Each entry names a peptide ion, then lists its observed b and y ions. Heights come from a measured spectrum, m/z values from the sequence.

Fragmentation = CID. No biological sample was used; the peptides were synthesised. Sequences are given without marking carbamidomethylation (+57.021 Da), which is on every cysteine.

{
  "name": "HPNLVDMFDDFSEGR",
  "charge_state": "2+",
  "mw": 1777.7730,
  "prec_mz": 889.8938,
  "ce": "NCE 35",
  "mz_array": [349.16, 361.18, 404.19, 413.17, 448.22, 462.25, 477.73, 535.24, 552.23, 561.31, 592.76, 595.28, 659.27, 666.29, 676.34, 710.31, 774.33, 802.84, 807.38, 821.36, 825.34, 954.45, 972.41, 1069.48, 1103.45, 1184.50, 1218.47, 1317.54, 1331.57, 1418.60, 1430.63, 1544.67, 1547.65, 1604.67, 1641.72],
  "intensity_array": [16, 18, 17, 39, 41, 16, 3, 14, 31, 75, 14, 385, 127, 33, 230, 334, 23, 13, 161, 999, 218, 81, 112, 107, 303, 142, 210, 85, 21, 6, 274, 669, 81, 83, 20],
  "annotation": ["b3", "y3", "b7++", "y7++", "y4", "b4", "b8++", "b9++", "y9++", "b5", "b10++", "y5", "y11++", "b11++", "b6", "y6", "b13++", "b14++", "b7", "y14++", "y7", "b8", "y8", "b9", "y9", "b10", "y10", "y11", "b11", "b12", "y12", "y13", "b13", "b14", "y14"]
}

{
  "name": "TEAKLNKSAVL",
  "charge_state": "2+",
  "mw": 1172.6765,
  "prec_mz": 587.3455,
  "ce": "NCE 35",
  "mz_array": [231.10, 231.17, 259.17, 272.16, 302.13, 302.21, 316.19, 329.18, 372.73, 389.24, 393.23, 430.23, 436.75, 436.78, 472.26, 472.30, 517.33, 521.80, 543.31, 631.38, 657.36, 744.46, 785.45, 872.48, 872.56, 943.52, 943.59, 1042.59, 1072.64],
  "intensity_array": [294, 294, 3, 3, 80, 80, 1, 11, 4, 15, 27, 55, 71, 71, 999, 999, 67, 914, 152, 152, 132, 241, 108, 102, 102, 253, 253, 25, 2],
  "annotation": ["b2", "y2", "y5++", "b5++", "b3", "y3", "y6++", "b6++", "y7++", "y4", "b7++", "b4", "b8++", "y8++", "b9++", "y9++", "y5", "b10++", "b5", "y6", "b6", "y7", "b7", "b8", "y8", "b9", "y9", "b10", "y10"]
}

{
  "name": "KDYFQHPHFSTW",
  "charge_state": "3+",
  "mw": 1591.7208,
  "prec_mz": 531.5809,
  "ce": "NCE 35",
  "mz_array": [205.10, 244.13, 277.63, 306.14, 339.16, 387.68, 393.18, 407.19, 410.19, 456.21, 520.24, 527.25, 540.25, 554.26, 593.78, 600.78, 644.30, 675.31, 677.30, 682.32, 694.82, 732.82, 774.36, 819.38, 911.42, 916.43, 1039.47, 1053.49, 1186.54, 1200.56, 1287.59],
  "intensity_array": [290, 11, 3, 122, 3, 20, 14, 7, 62, 14, 966, 1, 12, 14, 16, 133, 213, 50, 590, 50, 999, 196, 77, 51, 9, 5, 1, 5, 1, 1, 1],
  "annotation": ["y1", "b2", "b4++", "y2", "y5++", "y6++", "y3", "b3", "b6++", "y7++", "y8++", "b8++", "y4", "b4", "y9++", "b9++", "b10++", "y10++", "y5", "b5", "b11++", "y11++", "y6", "b6", "y7", "b7", "y8", "b8", "y9", "b9", "b10"]
}

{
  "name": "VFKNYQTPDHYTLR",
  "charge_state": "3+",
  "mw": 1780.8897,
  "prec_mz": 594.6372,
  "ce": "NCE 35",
  "mz_array": [175.12, 195.13, 245.14, 247.14, 288.20, 345.19, 375.24, 389.25, 390.71, 402.70, 441.23, 451.23, 489.28, 501.75, 552.31, 565.78, 615.80, 647.31, 652.35, 689.37, 697.33, 704.34, 747.85, 768.38, 780.40, 804.40, 804.40, 841.92, 881.45, 901.45, 978.50, 1002.50, 1093.53, 1130.56, 1293.62, 1407.67],
  "intensity_array": [6, 5, 8, 54, 12, 145, 29, 78, 29, 31, 21, 236, 115, 158, 160, 108, 38, 151, 51, 117, 28, 999, 13, 979, 58, 67, 67, 188, 53, 243, 68, 77, 24, 23, 9, 3],
  "annotation": ["y1", "y3++", "b4++", "b2", "y2", "y5++", "b3", "y3", "b6++", "y6++", "b7++", "y7++", "b4", "y8++", "y4", "y9++", "b10++", "y10++", "b5", "y5", "b11++", "y11++", "b12++", "y12++", "b6", "b13++", "y6", "y13++", "b7", "y7", "b8", "y8", "b9", "y9", "y10", "y11"]
}

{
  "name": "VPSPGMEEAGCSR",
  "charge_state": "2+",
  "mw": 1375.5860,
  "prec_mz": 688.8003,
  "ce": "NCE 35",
  "mz_array": [197.13, 262.15, 284.16, 340.15, 381.21, 404.67, 422.18, 438.23, 470.19, 479.20, 498.70, 547.22, 550.24, 569.28, 590.74, 639.27, 679.28, 698.32, 808.33, 827.36, 898.40, 939.37, 955.42, 996.39, 1093.44, 1115.45, 1180.47, 1202.48, 1277.52],
  "intensity_array": [7, 13, 54, 4, 6, 1, 16, 6, 30, 102, 9, 999, 133, 18, 364, 628, 196, 13, 166, 34, 19, 109, 4, 110, 405, 8, 217, 3, 16],
  "annotation": ["b2", "y2", "b3", "y6++", "b4", "y7++", "y3", "b5", "y8++", "y4", "y9++", "y10++", "y5", "b6", "y11++", "y12++", "y6", "b7", "y7", "b8", "b9", "y8", "b10", "y9", "y10", "b11", "y11", "b12", "y12"]
}

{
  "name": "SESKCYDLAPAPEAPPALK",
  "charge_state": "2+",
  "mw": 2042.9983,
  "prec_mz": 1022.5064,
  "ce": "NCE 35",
  "mz_array": [304.11, 331.23, 428.29, 432.21, 447.26, 525.34, 527.73, 531.30, 576.26, 592.24, 596.38, 645.36, 660.30, 725.42, 755.30, 760.34, 808.87, 822.47, 857.39, 870.33, 892.91, 893.51, 949.45, 983.41, 990.56, 1054.45, 1061.60, 1151.50, 1174.68, 1222.54, 1289.71, 1319.59, 1448.64, 1452.77, 1519.67, 1612.80, 1616.73, 1713.78, 1740.90, 1784.82, 1897.90],
  "intensity_array": [1, 2, 27, 10, 3, 218, 13, 1, 2, 41, 113, 2, 7, 6, 40, 3, 5, 267, 9, 143, 11, 40, 27, 128, 999, 366, 298, 14, 191, 132, 88, 5, 61, 55, 129, 52, 7, 1, 1, 6, 4],
  "annotation": ["b3", "y3", "y4", "b4", "y9++", "y5", "b9++", "y11++", "b10++", "b5", "y6", "y13++", "b12++", "y7", "b6", "b14++", "b15++", "y8", "b16++", "b7", "b17++", "y9", "b18++", "b8", "y10", "b9", "y11", "b10", "y12", "b11", "y13", "b12", "b13", "y14", "b14", "y15", "b15", "b16", "y16", "b17", "b18"]
}

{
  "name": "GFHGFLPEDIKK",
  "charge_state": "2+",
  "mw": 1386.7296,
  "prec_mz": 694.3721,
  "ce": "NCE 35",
  "mz_array": [205.10, 275.21, 330.17, 342.16, 365.21, 388.29, 399.18, 443.22, 495.29, 500.73, 503.32, 523.80, 546.25, 557.27, 592.33, 621.32, 632.36, 659.33, 729.41, 756.38, 842.50, 885.43, 989.57, 1000.45, 1046.59, 1113.54, 1183.65, 1241.63],
  "intensity_array": [5, 44, 2, 188, 1, 163, 100, 1, 1, 17, 76, 9, 212, 16, 999, 20, 43, 538, 576, 9, 276, 57, 184, 234, 566, 254, 11, 98],
  "annotation": ["b2", "y2", "b6++", "b3", "y6++", "y3", "b4", "b8++", "y8++", "b9++", "y4", "y9++", "b5", "b10++", "y10++", "b11++", "y5", "b6", "y6", "b7", "y7", "b8", "y8", "b9", "y9", "b10", "y10", "b11"]
}

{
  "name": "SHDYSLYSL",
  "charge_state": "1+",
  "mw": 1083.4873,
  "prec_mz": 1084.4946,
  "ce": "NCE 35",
  "mz_array": [340.13, 382.20, 495.28, 503.19, 582.31, 590.22, 703.30, 745.38, 860.40, 866.37, 953.40, 997.46],
  "intensity_array": [31, 4, 7, 92, 3, 82, 397, 25, 14, 999, 483, 11],
  "annotation": ["b3", "y3", "y4", "b4", "y5", "b5", "b6", "y6", "y7", "b7", "b8", "y8"]
}

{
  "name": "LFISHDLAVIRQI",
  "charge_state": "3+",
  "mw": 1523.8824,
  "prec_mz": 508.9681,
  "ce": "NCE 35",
  "mz_array": [260.16, 261.16, 265.18, 314.71, 350.23, 357.18, 374.24, 413.73, 416.26, 449.25, 464.28, 498.78, 529.35, 532.81, 555.32, 576.33, 598.33, 628.41, 632.87, 633.37, 697.40, 699.45, 706.41, 713.36, 812.54, 826.45, 897.48, 927.56, 996.55, 1151.65],
  "intensity_array": [34, 184, 103, 356, 87, 28, 21, 88, 372, 271, 60, 364, 993, 50, 158, 188, 16, 490, 999, 942, 323, 202, 140, 51, 63, 89, 367, 7, 120, 1],
  "annotation": ["y2", "b2", "y4++", "y5++", "y6++", "b6++", "b3", "b7++", "y3", "b8++", "y8++", "b9++", "y4", "y9++", "b10++", "y10++", "b5", "y5", "y11++", "b11++", "b12++", "y6", "y12++", "b6", "y7", "b7", "b8", "y8", "b9", "y10"]
}

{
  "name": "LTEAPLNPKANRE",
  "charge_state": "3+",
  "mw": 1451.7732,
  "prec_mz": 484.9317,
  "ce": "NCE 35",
  "mz_array": [148.06, 209.61, 215.14, 304.16, 309.17, 344.18, 357.70, 414.72, 415.22, 418.20, 471.26, 489.24, 512.27, 518.30, 519.79, 555.31, 575.32, 617.34, 619.83, 625.36, 653.37, 670.35, 714.39, 739.40, 828.43, 836.45, 941.52, 1038.57],
  "intensity_array": [1, 1, 81, 1, 1, 8, 11, 3, 23, 1, 3, 3, 1, 1, 207, 129, 1, 1, 999, 1, 4, 85, 5, 1, 1, 1, 1, 1],
  "annotation": ["y1", "y3++", "b2", "y2", "y5++", "b3", "y6++", "y7++", "b4", "y3", "y8++", "y4", "b5", "b10++", "y9++", "y10++", "b11++", "y5", "y11++", "b6", "b12++", "y12++", "y6", "b7", "y7", "b8", "y8", "y9"]
}

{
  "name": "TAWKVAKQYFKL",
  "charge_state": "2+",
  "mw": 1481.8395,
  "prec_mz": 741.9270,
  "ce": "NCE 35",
  "mz_array": [260.20, 329.19, 359.17, 393.24, 407.27, 449.26, 457.27, 487.27, 538.80, 562.84, 570.33, 586.33, 612.33, 655.88, 657.37, 676.38, 691.40, 698.39, 785.47, 826.48, 897.52, 913.53, 996.59, 1076.59, 1124.68, 1223.66, 1310.76, 1351.75, 1381.80],
  "intensity_array": [107, 6, 106, 3, 75, 2, 16, 81, 17, 114, 107, 295, 150, 521, 235, 999, 63, 150, 76, 204, 471, 98, 503, 206, 164, 484, 34, 1, 1],
  "annotation": ["y2", "b6++", "b3", "b7++", "y3", "y7++", "b8++", "b4", "b9++", "y9++", "y4", "b5", "b10++", "y10++", "b6", "b11++", "y11++", "y5", "b7", "y6", "y7", "b8", "y8", "b9", "y9", "b10", "y10", "b11", "y11"]
}